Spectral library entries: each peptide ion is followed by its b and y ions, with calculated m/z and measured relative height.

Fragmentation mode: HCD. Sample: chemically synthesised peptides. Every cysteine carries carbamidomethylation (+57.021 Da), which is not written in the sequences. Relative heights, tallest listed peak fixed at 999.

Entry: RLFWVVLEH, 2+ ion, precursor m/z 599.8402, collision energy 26
pic 156.077 / 999 = y1
pic 285.119 / 260 = y2
pic 351.708 / 10 = b5^2+
pic 398.203 / 190 = y3
pic 401.242 / 50 = b6^2+
pic 417.261 / 20 = b3
pic 457.784 / 40 = b7^2+
pic 497.272 / 90 = y4
pic 522.305 / 20 = b8^2+
pic 596.340 / 20 = y5
pic 603.340 / 40 = b4
pic 702.409 / 170 = b5
pic 782.420 / 10 = y6
pic 801.477 / 350 = b6
pic 914.561 / 410 = b7
pic 929.488 / 10 = y7
pic 1042.572 / 20 = y8
pic 1043.604 / 919 = b8

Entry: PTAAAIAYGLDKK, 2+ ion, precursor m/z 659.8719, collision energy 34
pic 147.113 / 260 = y1
pic 199.108 / 759 = b2
pic 270.145 / 769 = b3
pic 275.208 / 639 = y2
pic 341.182 / 779 = b4
pic 390.235 / 240 = y3
pic 412.219 / 759 = b5
pic 454.266 / 50 = y8^2+
pic 489.785 / 40 = y9^2+
pic 503.319 / 90 = y4
pic 525.303 / 330 = b6
pic 560.340 / 480 = y5
pic 560.822 / 90 = y11^2+
pic 596.340 / 130 = b7
pic 611.346 / 150 = y12^2+
pic 723.404 / 539 = y6
pic 759.404 / 40 = b8
pic 794.441 / 999 = y7
pic 816.425 / 30 = b9
pic 907.525 / 719 = y8
pic 978.562 / 629 = y9
pic 1044.536 / 40 = b11
pic 1049.599 / 569 = y10
pic 1120.636 / 809 = y11
pic 1172.631 / 10 = b12
pic 1221.684 / 420 = y12

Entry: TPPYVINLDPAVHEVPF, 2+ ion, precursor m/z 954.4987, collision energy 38
pic 166.086 / 20 = y1
pic 199.108 / 589 = b2
pic 263.139 / 999 = y2
pic 296.160 / 330 = b3
pic 362.207 / 80 = y3
pic 459.224 / 250 = b4
pic 558.292 / 230 = b5
pic 628.309 / 80 = y5
pic 671.376 / 70 = b6
pic 709.377 / 30 = b13^2+
pic 785.419 / 20 = b7
pic 895.467 / 70 = y8
pic 898.503 / 20 = b8
pic 1013.530 / 50 = b9
pic 1123.578 / 20 = y10
pic 1181.620 / 30 = b11
pic 1280.688 / 20 = b12
pic 1350.705 / 40 = y12
pic 1449.774 / 10 = y13

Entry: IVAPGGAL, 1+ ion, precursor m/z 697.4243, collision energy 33
pic 132.102 / 20 = y1
pic 203.139 / 10 = y2
pic 213.160 / 70 = b2
pic 260.160 / 20 = y3
pic 284.197 / 30 = b3
pic 317.182 / 40 = y4
pic 414.235 / 999 = y5
pic 485.272 / 280 = y6
pic 495.293 / 20 = b6
pic 566.330 / 30 = b7

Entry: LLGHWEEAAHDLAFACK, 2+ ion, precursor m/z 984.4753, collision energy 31
pic 147.113 / 190 = y1
pic 307.143 / 999 = y2
pic 378.181 / 639 = y3
pic 421.256 / 679 = b4
pic 525.249 / 659 = y4
pic 596.286 / 320 = y5
pic 607.335 / 440 = b5
pic 630.294 / 779 = b11^2+
pic 686.836 / 609 = b12^2+
pic 709.370 / 330 = y6
pic 722.354 / 849 = b13^2+
pic 736.378 / 310 = b6
pic 774.351 / 240 = y13^2+
pic 795.889 / 430 = b14^2+
pic 824.397 / 410 = y7
pic 831.407 / 210 = b15^2+
pic 842.880 / 539 = y14^2+
pic 865.420 / 230 = b7
pic 871.391 / 589 = y15^2+
pic 927.933 / 250 = y16^2+
pic 936.457 / 340 = b8
pic 961.456 / 609 = y8
pic 1007.495 / 450 = b9
pic 1032.493 / 360 = y9
pic 1103.530 / 519 = y10
pic 1144.553 / 210 = b10
pic 1232.573 / 450 = y11
pic 1259.580 / 559 = b11
pic 1361.615 / 579 = y12
pic 1372.664 / 290 = b12
pic 1443.702 / 320 = b13
pic 1547.695 / 819 = y13
pic 1590.770 / 300 = b14
pic 1661.807 / 250 = b15

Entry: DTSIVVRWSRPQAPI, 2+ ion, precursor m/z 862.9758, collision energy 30
pic 229.155 / 270 = y2
pic 300.192 / 60 = y3
pic 417.198 / 50 = b4
pic 516.266 / 60 = b5
pic 525.303 / 110 = y5
pic 600.828 / 70 = b10^2+
pic 681.404 / 30 = y6
pic 713.383 / 50 = b12^2+
pic 748.902 / 130 = b13^2+
pic 754.938 / 30 = y13^2+
pic 768.436 / 40 = y7
pic 771.436 / 40 = b7
pic 797.428 / 40 = b14^2+
pic 805.462 / 999 = y14^2+
pic 954.516 / 90 = y8
pic 1044.547 / 30 = b9
pic 1200.648 / 50 = b10

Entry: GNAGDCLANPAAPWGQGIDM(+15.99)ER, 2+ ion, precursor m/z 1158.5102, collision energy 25
pic 175.119 / 40 = y1
pic 304.162 / 10 = y2
pic 415.157 / 10 = b5
pic 451.197 / 50 = y3
pic 566.224 / 70 = y4
pic 575.188 / 20 = b6
pic 688.272 / 40 = b7
pic 722.338 / 10 = y13^2+
pic 736.329 / 90 = y6
pic 759.309 / 80 = b8
pic 864.388 / 30 = y7
pic 873.352 / 170 = b9
pic 921.409 / 100 = y8
pic 951.435 / 20 = y17^2+
pic 970.405 / 20 = b10
pic 1037.459 / 10 = y19^2+
pic 1041.442 / 90 = b11
pic 1107.489 / 30 = y9
pic 1112.479 / 380 = b12
pic 1204.542 / 999 = y10
pic 1275.579 / 190 = y11
pic 1346.616 / 30 = y12
pic 1395.611 / 20 = b14
pic 1443.669 / 500 = y13
pic 1557.711 / 150 = y14
pic 1580.691 / 10 = b16
pic 1628.749 / 60 = y15
pic 1741.833 / 10 = y16
pic 1750.797 / 10 = b18

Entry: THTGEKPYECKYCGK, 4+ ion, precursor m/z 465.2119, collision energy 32
pic 147.113 / 120 = y1
pic 204.134 / 230 = y2
pic 239.114 / 949 = b2
pic 264.118 / 60 = y4^2+
pic 328.165 / 30 = y5^2+
pic 340.162 / 140 = b3
pic 364.165 / 370 = y3
pic 376.190 / 30 = b7^2+
pic 397.183 / 70 = b4
pic 402.176 / 509 = y9^3+
pic 408.181 / 270 = y6^2+
pic 444.874 / 40 = y10^3+
pic 472.702 / 80 = y7^2+
pic 506.895 / 110 = y12^3+
pic 522.243 / 70 = b9^2+
pic 526.226 / 190 = b5
pic 527.228 / 569 = y4
pic 540.578 / 370 = y13^3+
pic 554.234 / 300 = y8^2+
pic 571.245 / 50 = b14^3+
pic 586.264 / 50 = y14^3+
pic 602.259 / 60 = b10^2+
pic 602.760 / 999 = y9^2+
pic 654.321 / 90 = b6
pic 655.323 / 130 = y5
pic 666.807 / 130 = y10^2+
pic 731.329 / 30 = y11^2+
pic 759.839 / 100 = y12^2+
pic 815.354 / 200 = y6
pic 944.396 / 210 = y7
pic 1107.460 / 100 = y8
pic 1204.513 / 60 = y9

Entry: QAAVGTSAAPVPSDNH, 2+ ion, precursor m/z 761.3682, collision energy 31
pic 156.077 / 60 = y1
pic 200.103 / 220 = b2
pic 270.120 / 80 = y2
pic 271.140 / 320 = b3
pic 370.208 / 90 = b4
pic 385.147 / 30 = y3
pic 427.230 / 20 = b5
pic 472.179 / 30 = y4
pic 528.278 / 30 = b6
pic 569.231 / 999 = y5
pic 615.310 / 10 = b7
pic 686.347 / 30 = b8
pic 757.384 / 40 = b9
pic 765.353 / 450 = y7
pic 836.390 / 200 = y8
pic 907.427 / 90 = y9
pic 953.505 / 10 = b11
pic 994.459 / 110 = y10
pic 1095.506 / 50 = y11
pic 1152.528 / 220 = y12
pic 1251.596 / 70 = y13
pic 1252.617 / 30 = b14
pic 1322.634 / 40 = y14

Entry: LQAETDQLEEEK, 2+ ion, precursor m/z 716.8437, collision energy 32
pic 147.113 / 70 = y1
pic 242.150 / 999 = b2
pic 276.155 / 110 = y2
pic 313.187 / 230 = b3
pic 388.195 / 20 = y6^2+
pic 405.198 / 130 = y3
pic 442.230 / 30 = b4
pic 534.241 / 220 = y4
pic 647.325 / 150 = y5
pic 658.304 / 50 = b6
pic 775.383 / 130 = y6
pic 890.410 / 120 = y7
pic 991.458 / 240 = y8
pic 1120.500 / 170 = y9
pic 1191.538 / 709 = y10

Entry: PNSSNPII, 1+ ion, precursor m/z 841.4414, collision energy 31
pic 212.103 / 539 = b2
pic 245.186 / 70 = y2
pic 299.135 / 460 = b3
pic 342.239 / 529 = y3
pic 386.167 / 190 = b4
pic 456.282 / 140 = y4
pic 500.210 / 999 = b5
pic 597.263 / 330 = b6
pic 710.347 / 290 = b7

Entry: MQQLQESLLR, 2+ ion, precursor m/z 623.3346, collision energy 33
pic 175.119 / 160 = y1
pic 260.106 / 579 = b2
pic 288.203 / 90 = y2
pic 373.214 / 10 = y6^2+
pic 388.165 / 290 = b3
pic 401.287 / 70 = y3
pic 488.319 / 280 = y4
pic 501.249 / 40 = b4
pic 617.362 / 370 = y5
pic 745.420 / 649 = y6
pic 858.504 / 659 = y7
pic 986.563 / 999 = y8
pic 1114.621 / 60 = y9

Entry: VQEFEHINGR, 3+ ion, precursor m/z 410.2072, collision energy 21
pic 228.134 / 194 = b2
pic 232.140 / 20 = y2
pic 298.667 / 82 = y5^2+
pic 346.183 / 102 = y3
pic 357.177 / 10 = b3
pic 363.188 / 51 = y6^2+
pic 385.677 / 10 = b6^2+
pic 436.722 / 153 = y7^2+
pic 459.267 / 102 = y4
pic 501.244 / 999 = y8^2+
pic 565.273 / 489 = y9^2+
pic 596.326 / 71 = y5
pic 725.369 / 41 = y6
pic 770.347 / 10 = b6
pic 872.437 / 20 = y7